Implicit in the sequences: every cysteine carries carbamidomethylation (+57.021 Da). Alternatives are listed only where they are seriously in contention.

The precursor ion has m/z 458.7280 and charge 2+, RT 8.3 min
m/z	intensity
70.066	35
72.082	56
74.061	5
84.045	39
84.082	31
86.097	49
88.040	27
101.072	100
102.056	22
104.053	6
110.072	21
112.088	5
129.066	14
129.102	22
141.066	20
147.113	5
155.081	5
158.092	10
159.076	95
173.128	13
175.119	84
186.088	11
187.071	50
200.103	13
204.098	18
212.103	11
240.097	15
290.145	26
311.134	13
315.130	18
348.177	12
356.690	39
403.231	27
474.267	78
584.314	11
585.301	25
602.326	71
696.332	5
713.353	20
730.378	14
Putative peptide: DAQQALDR
ID confidence: 0.99
Modified residues: none
Formula: C36H61N13O15
Calculated monoisotopic mass: 915.4410 Da
Backbone bonds with an ion: 6 of 7
Protein match: Hydrolase, alpha/beta fold family (MXAN_6828, Q1CXC8)
Location: 248-255
Residues the ladder does not order: D1-A2
Fragment assignments: 84.045: immonium Q-NH3, 86.097: immonium L/I, 88.040: a1, 101.072: immonium Q, 112.088: immonium R-NH3, 158.092: y1-NH3, 159.076: a2, 175.119: y1, 187.071: b2, 200.103: int. AQ, 290.145: y2, 315.130: b3, 356.690: y6-H2O²⁺, 403.231: y3, 474.267: y4, 584.314: y5-H2O, 585.301: y5-NH3, 602.326: y5, 713.353: y6-NH3, 730.378: y6

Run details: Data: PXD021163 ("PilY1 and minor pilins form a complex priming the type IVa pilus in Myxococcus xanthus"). organism=Myxococcus xanthus DK 1622. Cells lysed in 2% SLS at 95 °C, reduced (TCEP), alkylated (iodoacetamide), acetone precipitated, trypsin digested, C18 desalted; nanoLC C18 120 min gradient on Q Exactive Plus, data-dependent MS/MS, label-free quantification (iBAQ). Sample details: strain: DK1622 derivative. Enzymatic digestion was performed using trypsin.